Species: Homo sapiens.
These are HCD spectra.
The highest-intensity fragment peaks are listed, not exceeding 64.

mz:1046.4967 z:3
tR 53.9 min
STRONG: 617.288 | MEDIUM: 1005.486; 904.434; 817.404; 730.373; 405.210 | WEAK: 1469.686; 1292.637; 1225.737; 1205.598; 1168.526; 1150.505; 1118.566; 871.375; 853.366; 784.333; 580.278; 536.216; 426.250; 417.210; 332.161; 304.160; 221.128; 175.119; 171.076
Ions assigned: y1 175.119, y2 304.160, y3 405.210, y5 617.288, y6 730.373, y7 817.404, y8 904.434, y9 1005.486, y10 1118.566, y11 1205.598, y12 1292.637, b4 417.210, b5 580.278, b7 784.333, b8 871.375, b11 1168.526, b14 1469.686, b8-H2O 853.366, a2 221.128, int PAY 332.161, int PAYGM(+15.99) 536.216
Best candidate: TFPAYGM(+15.99)SPSLSTITSTSSSITSSIPDTER
Estimated probability: 99%
Also possible: nothing close
Modified residues: oxidation on M7
Formula: C133H213N33O52S
Monoisotopic mass: 3136.4758 Da
Error: -2.4 ppm
Explained intensity: 98%
Bond coverage: 17 of 29
Source protein: Segment polarity protein dishevelled homolog DVL-3 (DVL3, Q92997)
Location: 371-400
Species: Homo sapiens